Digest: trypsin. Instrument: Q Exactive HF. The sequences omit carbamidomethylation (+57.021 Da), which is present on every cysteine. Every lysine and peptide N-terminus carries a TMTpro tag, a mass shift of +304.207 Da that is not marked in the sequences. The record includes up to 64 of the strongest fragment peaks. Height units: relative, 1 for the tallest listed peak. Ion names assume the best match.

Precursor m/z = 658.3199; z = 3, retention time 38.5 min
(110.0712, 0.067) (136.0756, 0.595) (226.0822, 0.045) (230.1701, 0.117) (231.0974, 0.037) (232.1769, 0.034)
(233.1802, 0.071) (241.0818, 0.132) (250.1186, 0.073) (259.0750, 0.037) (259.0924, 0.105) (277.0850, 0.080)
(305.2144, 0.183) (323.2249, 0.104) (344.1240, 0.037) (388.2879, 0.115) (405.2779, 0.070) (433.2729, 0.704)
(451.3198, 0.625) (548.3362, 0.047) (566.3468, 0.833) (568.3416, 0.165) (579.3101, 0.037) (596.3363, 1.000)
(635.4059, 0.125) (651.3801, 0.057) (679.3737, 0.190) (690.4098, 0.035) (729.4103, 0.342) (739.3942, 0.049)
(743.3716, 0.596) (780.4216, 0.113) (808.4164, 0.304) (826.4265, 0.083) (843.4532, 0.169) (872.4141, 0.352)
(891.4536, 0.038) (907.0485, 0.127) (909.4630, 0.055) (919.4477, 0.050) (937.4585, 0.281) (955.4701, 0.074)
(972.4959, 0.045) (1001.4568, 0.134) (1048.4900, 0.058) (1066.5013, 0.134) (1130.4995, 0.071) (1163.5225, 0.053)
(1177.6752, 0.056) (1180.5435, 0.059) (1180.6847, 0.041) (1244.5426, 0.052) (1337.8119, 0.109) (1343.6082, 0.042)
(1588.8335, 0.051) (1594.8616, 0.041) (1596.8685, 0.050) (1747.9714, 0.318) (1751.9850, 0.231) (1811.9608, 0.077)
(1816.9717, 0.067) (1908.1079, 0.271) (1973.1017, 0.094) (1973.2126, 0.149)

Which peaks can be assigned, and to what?
451.3198 y1 +K
566.3468 y2 +D
729.4103 y3 +Y
843.4532 y4 +N
972.4959 y5 +E
433.2729 b1 +Q
596.3363 b2 +Y
743.3716 b3 +M[Oxidation]
872.4141 b4 +E
1001.4568 b5 +E
1130.4995 b6 +E
1244.5426 b7 +N
548.3362 y2-H2O
826.4265 y4-NH3
955.4701 y5-NH3
579.3101 b2-NH3
679.3737 b3-CH4SO
808.4164 b4-CH4SO
937.4585 b5-CH4SO
1066.5013 b6-CH4SO
1180.5435 b7-CH4SO
1343.6082 b8-CH4SO
405.2779 a1
568.3416 a2
231.0974 int(EE-CO)
241.0818 int(EE-H2O)
259.0750 int(M[Oxidation]E-H2O)
259.0924 int(EE)
277.0850 int(M[Oxidation]E)
136.0756 imm(Y)
305.2144 tag ion

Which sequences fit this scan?
QYM[Oxidation]EEENYDK (99%)

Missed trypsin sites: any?
The peptide contains none.